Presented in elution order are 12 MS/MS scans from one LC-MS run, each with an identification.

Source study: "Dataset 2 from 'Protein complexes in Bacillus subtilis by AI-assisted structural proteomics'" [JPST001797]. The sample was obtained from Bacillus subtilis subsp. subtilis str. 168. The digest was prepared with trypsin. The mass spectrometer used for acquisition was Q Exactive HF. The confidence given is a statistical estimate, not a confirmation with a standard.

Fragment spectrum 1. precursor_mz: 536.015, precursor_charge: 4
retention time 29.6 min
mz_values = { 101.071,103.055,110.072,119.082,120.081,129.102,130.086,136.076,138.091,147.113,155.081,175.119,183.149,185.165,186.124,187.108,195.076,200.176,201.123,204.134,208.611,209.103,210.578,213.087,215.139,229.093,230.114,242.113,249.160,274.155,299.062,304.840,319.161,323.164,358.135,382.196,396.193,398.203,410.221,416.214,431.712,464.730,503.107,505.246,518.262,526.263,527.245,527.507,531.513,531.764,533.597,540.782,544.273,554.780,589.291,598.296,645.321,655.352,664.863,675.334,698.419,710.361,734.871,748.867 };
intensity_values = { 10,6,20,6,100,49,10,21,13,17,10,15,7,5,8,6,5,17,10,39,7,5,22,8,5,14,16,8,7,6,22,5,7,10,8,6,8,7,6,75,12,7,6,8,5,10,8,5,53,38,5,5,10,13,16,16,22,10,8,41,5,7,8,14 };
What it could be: {"NNEKPAHAFVSPGFTQPDGK": "firm, 99%"}
Formula: C95H141N27O30; Bonds covered: 14 of 19
Peak assignments: 147.113 is y1, 204.134 is y2, 319.161 is y3, 416.214 is y4, 208.611 is y4++, 544.273 is y5, 645.321 is y6, 323.164 is y6++, 229.093 is b2, 358.135 is b3, 396.193 is b7++, 431.712 is b8++, 505.246 is b9++, 554.780 is b10++, 598.296 is b11++, 675.334 is b13++, 748.867 is b14++, 129.102 is y1-H2O, 130.086 is y1-NH3, 186.124 is y2-H2O, 187.108 is y2-NH3, 398.203 is y4-H2O, 526.263 is y5-H2O, 527.245 is y5-NH3, 464.730 is y9-H2O++, 589.291 is b11-H2O++, 531.513 is parent-H2O++++, 531.764 is parent-NH3++++, 155.081 is int(PG), 209.103 is int(AH), 213.087 is int(PD), 230.114 is int(TQ), 242.113 is int(SPG), 101.071 is Q immonium, 110.072 is H immonium, 120.081 is F immonium

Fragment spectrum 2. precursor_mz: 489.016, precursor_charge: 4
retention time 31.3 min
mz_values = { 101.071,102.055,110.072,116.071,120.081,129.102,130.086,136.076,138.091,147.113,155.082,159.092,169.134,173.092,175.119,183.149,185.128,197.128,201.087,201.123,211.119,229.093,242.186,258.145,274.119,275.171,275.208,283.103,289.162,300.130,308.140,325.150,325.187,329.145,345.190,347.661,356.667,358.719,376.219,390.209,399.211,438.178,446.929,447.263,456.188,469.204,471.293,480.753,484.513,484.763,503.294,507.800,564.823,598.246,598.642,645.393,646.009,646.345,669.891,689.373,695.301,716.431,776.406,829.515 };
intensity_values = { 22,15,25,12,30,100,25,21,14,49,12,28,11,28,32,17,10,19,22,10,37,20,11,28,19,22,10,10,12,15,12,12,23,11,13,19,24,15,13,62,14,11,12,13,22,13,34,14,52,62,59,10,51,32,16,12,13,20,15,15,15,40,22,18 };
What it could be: {"QNKDEPINNALAEQLKK": "firm, 99%"}
Formula: C83H141N25O29; Bonds covered: 9 of 16
Peak assignments: 147.113 is y1, 275.208 is y2, 645.393 is y5, 716.431 is y6, 358.719 is y6++, 829.515 is y7, 507.800 is y9++, 564.823 is y10++, 669.891 is y12++, 446.929 is y12+++, 308.140 is b5++, 356.667 is b6++, 129.102 is y1-H2O, 130.086 is y1-NH3, 469.204 is b4-NH3, 598.246 is b5-NH3, 695.301 is b6-NH3, 347.661 is b6-H2O++, 101.071 is a1, 484.513 is parent-H2O++++, 484.763 is parent-NH3++++, 300.130 is int(NNA), 325.187 is int(PIN), 329.145 is int(AEQ), 102.055 is E immonium, 447.263 is y12+++ isotope

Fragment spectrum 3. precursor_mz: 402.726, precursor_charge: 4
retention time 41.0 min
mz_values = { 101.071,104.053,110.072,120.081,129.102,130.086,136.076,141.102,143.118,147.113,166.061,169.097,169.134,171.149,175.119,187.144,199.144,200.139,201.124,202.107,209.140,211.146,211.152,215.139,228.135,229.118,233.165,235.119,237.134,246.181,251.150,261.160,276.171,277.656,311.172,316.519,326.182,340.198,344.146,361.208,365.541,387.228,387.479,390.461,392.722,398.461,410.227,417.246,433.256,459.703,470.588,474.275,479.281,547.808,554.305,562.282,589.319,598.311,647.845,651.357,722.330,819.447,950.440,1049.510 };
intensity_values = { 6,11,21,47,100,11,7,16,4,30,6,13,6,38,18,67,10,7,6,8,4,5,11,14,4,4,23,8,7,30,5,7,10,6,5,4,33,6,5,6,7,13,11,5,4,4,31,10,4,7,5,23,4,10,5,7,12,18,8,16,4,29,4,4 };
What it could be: {"[+42.0106]-MLNIFKPAPHIER": "good, 95%"}
Formula: C74H118N20O18S; Bonds covered: 7 of 12
Peak assignments: 175.119 is y1, 417.246 is y3, 554.305 is y4, 277.656 is y4++, 651.357 is y5, 326.182 is y5++, 819.447 is y7, 410.227 is y7++, 474.275 is y8++, 316.519 is y8+++, 547.808 is y9++, 365.541 is y9+++, 104.053 is M immonium, 110.072 is H immonium, 120.081 is F immonium

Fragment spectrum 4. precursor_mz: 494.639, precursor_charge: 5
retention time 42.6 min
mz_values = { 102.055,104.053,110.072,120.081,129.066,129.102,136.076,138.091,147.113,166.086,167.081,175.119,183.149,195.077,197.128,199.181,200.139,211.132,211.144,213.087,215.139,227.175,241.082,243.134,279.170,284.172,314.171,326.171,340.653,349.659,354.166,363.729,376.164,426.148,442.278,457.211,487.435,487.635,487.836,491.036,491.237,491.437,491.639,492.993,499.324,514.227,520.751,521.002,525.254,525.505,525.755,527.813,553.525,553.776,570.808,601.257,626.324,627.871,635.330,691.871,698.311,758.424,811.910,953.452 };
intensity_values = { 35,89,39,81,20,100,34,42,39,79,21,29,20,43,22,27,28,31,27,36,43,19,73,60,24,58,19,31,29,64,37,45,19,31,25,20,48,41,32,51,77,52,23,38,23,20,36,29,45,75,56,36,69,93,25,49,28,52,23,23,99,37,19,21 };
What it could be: {"EEIEALKDQKPLMDMPSDDHK": "good, 90%"}
Formula: C104H169N27O38S2; Bonds covered: 5 of 20
Peak assignments: 147.113 is y1, 284.172 is y2, 514.227 is y4, 601.257 is y5, 698.311 is y6, 349.659 is y6++, 129.102 is y1-H2O, 340.653 is y6-H2O++, 241.082 is b2-H2O, 354.166 is b3-H2O, 811.910 is b14-H2O++, 102.055 is a1, 491.036 is parent-H2O^5, 491.237 is parent-NH3^5, 314.171 is int(IEA), 457.211 is int(PLMD), 104.053 is M immonium, 110.072 is H immonium, 491.437 is parent-NH3^5 isotope, 491.639 is parent-NH3^5 2nd isotope

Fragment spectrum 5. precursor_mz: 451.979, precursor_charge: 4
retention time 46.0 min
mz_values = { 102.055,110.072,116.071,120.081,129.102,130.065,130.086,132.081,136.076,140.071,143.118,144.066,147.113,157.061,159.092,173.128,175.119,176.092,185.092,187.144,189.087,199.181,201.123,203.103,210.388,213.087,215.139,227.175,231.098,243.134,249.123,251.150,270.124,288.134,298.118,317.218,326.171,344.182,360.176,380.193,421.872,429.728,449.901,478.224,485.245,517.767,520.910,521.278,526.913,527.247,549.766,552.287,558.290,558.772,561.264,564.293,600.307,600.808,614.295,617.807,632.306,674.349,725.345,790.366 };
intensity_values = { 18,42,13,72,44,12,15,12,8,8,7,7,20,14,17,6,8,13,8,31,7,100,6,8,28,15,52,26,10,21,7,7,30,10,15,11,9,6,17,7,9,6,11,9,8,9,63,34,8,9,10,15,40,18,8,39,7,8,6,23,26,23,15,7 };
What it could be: {"LIEWFEEM[+15.9949]KEHGIK": "firm, 99%"}
Formula: C83H125N19O24S; Bonds covered: 7 of 13
Peak assignments: 147.113 is y1, 317.218 is y3, 429.728 is y7++, 558.772 is y9++, 632.306 is y10++, 421.872 is y10+++, 725.345 is y11++, 526.913 is y12+++, 227.175 is b2, 129.102 is y1-H2O, 130.086 is y1-NH3, 485.245 is y8-H2O++, 549.766 is y9-H2O++, 600.307 is y10-CH4SO++, 199.181 is a2, 102.055 is E immonium, 110.072 is H immonium, 120.081 is F immonium, 159.092 is W immonium, 527.247 is y12+++ isotope, 600.808 is y10-CH4SO++ isotope

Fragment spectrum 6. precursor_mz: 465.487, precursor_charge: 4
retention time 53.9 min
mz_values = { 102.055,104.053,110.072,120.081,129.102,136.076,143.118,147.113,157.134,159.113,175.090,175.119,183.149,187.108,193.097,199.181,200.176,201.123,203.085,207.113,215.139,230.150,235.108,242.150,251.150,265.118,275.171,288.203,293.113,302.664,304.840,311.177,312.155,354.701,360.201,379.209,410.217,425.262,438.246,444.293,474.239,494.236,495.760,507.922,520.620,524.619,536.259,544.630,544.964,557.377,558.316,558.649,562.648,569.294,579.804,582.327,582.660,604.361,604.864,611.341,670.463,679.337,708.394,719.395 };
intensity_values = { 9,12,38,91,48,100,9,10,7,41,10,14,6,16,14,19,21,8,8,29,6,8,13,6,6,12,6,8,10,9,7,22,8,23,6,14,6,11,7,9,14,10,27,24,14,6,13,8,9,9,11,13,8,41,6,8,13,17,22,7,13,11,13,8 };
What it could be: {"SVMALGYFDGVHLGHQK": "firm, 99%"}
Formula: C84H127N23O23S; Bonds covered: 8 of 16
Peak assignments: 147.113 is y1, 275.171 is y2, 719.395 is y6, 360.201 is y6++, 438.246 is y8++, 495.760 is y9++, 569.294 is y10++, 679.337 is y12++, 187.108 is b2, 129.102 is y1-H2O, 159.113 is a2, 175.090 is int(MA-CO), 203.085 is int(MA), 242.150 is int(ALG), 251.150 is int(HL), 104.053 is M immonium, 110.072 is H immonium, 120.081 is F immonium, 136.076 is Y immonium

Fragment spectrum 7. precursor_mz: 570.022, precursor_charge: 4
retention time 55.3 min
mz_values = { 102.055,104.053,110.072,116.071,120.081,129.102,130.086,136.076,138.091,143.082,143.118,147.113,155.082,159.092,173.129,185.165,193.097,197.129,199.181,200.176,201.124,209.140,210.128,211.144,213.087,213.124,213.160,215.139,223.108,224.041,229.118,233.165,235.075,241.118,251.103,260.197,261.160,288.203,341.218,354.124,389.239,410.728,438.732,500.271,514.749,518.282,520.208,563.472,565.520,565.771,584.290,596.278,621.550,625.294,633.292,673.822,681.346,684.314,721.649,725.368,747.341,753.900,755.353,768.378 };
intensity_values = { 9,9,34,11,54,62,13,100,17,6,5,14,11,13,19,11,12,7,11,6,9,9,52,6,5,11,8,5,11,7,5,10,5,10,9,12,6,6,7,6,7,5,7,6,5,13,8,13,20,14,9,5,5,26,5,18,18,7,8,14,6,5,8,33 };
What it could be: {"M[+15.9949]KDELMDKLEPYSYEELK": "firm, 98%"}
Formula: C100H157N21O35S2; Bonds covered: 10 of 17
Peak assignments: 147.113 is y1, 260.197 is y2, 389.239 is y3, 518.282 is y4, 681.346 is y5, 768.378 is y6, 514.749 is y8++, 520.208 is b4, 633.292 is b5, 625.294 is b10++, 673.822 is b11++, 755.353 is b12++, 129.102 is y1-H2O, 130.086 is y1-NH3, 500.271 is y4-H2O, 565.520 is parent-H2O++++, 565.771 is parent-NH3++++, 102.055 is E immonium, 104.053 is M immonium, 136.076 is Y immonium

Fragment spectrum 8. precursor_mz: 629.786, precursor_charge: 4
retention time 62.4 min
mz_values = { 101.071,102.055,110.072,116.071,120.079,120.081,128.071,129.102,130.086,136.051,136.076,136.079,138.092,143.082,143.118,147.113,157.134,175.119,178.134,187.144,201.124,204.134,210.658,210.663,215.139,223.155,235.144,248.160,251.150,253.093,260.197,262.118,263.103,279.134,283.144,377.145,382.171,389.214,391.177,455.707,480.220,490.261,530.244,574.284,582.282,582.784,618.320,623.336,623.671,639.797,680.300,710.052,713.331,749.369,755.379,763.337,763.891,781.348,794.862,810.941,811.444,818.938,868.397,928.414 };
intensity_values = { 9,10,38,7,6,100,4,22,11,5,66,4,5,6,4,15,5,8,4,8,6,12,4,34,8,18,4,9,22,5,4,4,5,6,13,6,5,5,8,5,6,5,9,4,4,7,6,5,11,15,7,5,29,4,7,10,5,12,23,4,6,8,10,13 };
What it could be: {"LAHDNETFYFDNFFHQTGQGK": "firm, 99%"}
Formula: C115H154N30O35; Bonds covered: 12 of 20
Peak assignments: 147.113 is y1, 204.134 is y2, 389.214 is y4, 490.261 is y5, 618.320 is y6, 755.379 is y7, 582.282 is y10++, 639.797 is y11++, 713.331 is y12++, 794.862 is y13++, 530.244 is y13+++, 868.397 is y14++, 680.300 is b6, 781.348 is b7, 391.177 is b7++, 928.414 is b8, 129.102 is y1-H2O, 130.086 is y1-NH3, 763.337 is b7-H2O, 382.171 is b7-H2O++, 455.707 is b8-H2O++, 157.134 is a2, 253.093 is int(HD), 262.118 is int(NF), 263.103 is int(FD), 377.145 is int(FDN), 101.071 is Q immonium, 102.055 is E immonium, 110.072 is H immonium, 120.081 is F immonium, 136.076 is Y immonium

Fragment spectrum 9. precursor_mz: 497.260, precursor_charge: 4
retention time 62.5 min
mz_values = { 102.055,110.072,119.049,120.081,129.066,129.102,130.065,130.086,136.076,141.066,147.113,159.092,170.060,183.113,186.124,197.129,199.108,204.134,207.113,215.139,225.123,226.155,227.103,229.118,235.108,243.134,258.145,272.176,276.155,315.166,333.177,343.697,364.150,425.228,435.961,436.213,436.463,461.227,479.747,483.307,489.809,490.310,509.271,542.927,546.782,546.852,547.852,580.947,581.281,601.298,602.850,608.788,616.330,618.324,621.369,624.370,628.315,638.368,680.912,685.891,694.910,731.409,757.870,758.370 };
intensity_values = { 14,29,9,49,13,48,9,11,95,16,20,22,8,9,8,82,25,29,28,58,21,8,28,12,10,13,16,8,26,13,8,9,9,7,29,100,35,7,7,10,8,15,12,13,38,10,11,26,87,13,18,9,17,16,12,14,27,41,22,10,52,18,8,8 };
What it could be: {"KLFDNLYSFELPKDEK": "good, 90%"}
Formula: C93H140N20O28; Bonds covered: 6 of 15
Peak assignments: 147.113 is y1, 276.155 is y2, 616.330 is y5, 546.782 is y9++, 628.315 is y10++, 618.324 is b5, 731.409 is b6, 129.102 is y1-H2O, 130.086 is y1-NH3, 258.145 is y2-H2O, 186.124 is b3-H2O++, 601.298 is b5-NH3, 364.150 is int(SFE), 102.055 is E immonium, 120.081 is F immonium, 136.076 is Y immonium

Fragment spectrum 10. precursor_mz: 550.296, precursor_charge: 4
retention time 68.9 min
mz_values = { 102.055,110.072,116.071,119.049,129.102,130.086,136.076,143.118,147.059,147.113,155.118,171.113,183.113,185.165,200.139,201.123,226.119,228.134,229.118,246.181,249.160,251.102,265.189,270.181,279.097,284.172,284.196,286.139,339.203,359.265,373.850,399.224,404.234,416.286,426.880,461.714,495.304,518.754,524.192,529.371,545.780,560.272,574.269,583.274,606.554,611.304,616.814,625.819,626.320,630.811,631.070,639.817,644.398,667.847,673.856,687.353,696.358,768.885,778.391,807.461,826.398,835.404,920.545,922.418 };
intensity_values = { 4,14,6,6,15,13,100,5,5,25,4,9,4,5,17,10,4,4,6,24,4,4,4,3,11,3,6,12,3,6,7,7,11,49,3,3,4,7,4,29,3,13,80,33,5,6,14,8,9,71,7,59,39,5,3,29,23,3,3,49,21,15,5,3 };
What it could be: {"ETC[+71.0371]HELRPQLLYDLGLVK": "good, 90%"}
Peak assignments: 147.113 is y1, 246.181 is y2, 359.265 is y3, 416.286 is y4, 529.371 is y5, 265.189 is y5++, 644.398 is y6, 807.461 is y7, 404.234 is y7++, 920.545 is y8, 583.274 is b9++, 639.817 is b10++, 426.880 is b10+++, 696.358 is b11++, 835.404 is b13++, 129.102 is y1-H2O, 130.086 is y1-NH3, 524.192 is b4-H2O, 922.418 is b7-H2O, 461.714 is b7-H2O++, 574.269 is b9-H2O++, 630.811 is b10-H2O++, 687.353 is b11-H2O++, 768.885 is b12-H2O++, 826.398 is b13-H2O++, 102.055 is a1, 143.118 is int(LG-CO), 171.113 is int(LG), 201.123 is int(DL-CO), 226.119 is int(PQ), 229.118 is int(DL), 251.102 is int(YD-CO), 270.181 is int(GLV), 279.097 is int(YD), 284.196 is int(LGL), 286.139 is int(DLG), 339.203 is int(PQL), 399.224 is int(DLGL), 495.304 is int(LRPQ), 110.072 is H immonium, 136.076 is Y immonium

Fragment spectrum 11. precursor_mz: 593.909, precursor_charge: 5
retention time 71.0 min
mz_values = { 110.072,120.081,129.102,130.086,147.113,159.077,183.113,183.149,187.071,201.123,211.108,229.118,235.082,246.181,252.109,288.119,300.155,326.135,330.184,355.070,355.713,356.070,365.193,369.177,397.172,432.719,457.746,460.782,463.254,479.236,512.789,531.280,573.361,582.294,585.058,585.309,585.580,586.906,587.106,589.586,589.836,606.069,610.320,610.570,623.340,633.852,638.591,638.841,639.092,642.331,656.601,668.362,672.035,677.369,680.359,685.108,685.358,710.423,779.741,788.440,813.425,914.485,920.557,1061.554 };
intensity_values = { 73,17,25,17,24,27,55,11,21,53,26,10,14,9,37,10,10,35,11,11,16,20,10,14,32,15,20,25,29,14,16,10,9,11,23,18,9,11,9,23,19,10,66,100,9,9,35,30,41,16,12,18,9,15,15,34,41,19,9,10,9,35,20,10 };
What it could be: {"EVDALTGEILGDRDHVAIFPASHFVTR": "good, 90%"}
Formula: C132H205N37O41; Bonds covered: 9 of 26
Peak assignments: 330.184 is y5++, 914.485 is y8, 457.746 is y8++, 1061.554 is y9, 531.280 is y9++, 623.340 is y11++, 642.331 is y17+++, 779.741 is y21+++, 813.425 is y22+++, 229.118 is b2, 685.358 is b13++, 211.108 is b2-H2O, 326.135 is b3-H2O, 397.172 is b4-H2O, 201.123 is a2, 288.119 is int(TGE), 300.155 is int(DAL), 110.072 is H immonium, 120.081 is F immonium

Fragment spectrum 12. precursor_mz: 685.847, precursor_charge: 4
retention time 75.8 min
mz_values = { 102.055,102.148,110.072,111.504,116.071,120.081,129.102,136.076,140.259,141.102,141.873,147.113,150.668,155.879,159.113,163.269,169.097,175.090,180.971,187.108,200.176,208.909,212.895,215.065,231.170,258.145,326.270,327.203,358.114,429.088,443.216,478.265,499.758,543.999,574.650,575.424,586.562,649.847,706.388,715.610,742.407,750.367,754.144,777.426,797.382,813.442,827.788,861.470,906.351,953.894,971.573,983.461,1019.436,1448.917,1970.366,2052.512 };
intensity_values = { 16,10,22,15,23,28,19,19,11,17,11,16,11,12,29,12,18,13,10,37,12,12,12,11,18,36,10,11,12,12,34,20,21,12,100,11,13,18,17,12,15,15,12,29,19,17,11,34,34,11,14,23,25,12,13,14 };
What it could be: {"YPFM[+15.9949]M[+15.9949]FGLPAAALAIYHEAKPQNK": "good, 90%"}
Formula: C128H190N30O33S2; Bonds covered: 6 of 23
Peak assignments: 147.113 is y1, 649.847 is y11++, 706.388 is y12++, 777.426 is y14++, 861.470 is y16++, 574.650 is y16+++, 906.351 is b7, 1019.436 is b8, 129.102 is y1-H2O, 327.203 is int(AAAL), 102.055 is E immonium, 110.072 is H immonium, 120.081 is F immonium, 136.076 is Y immonium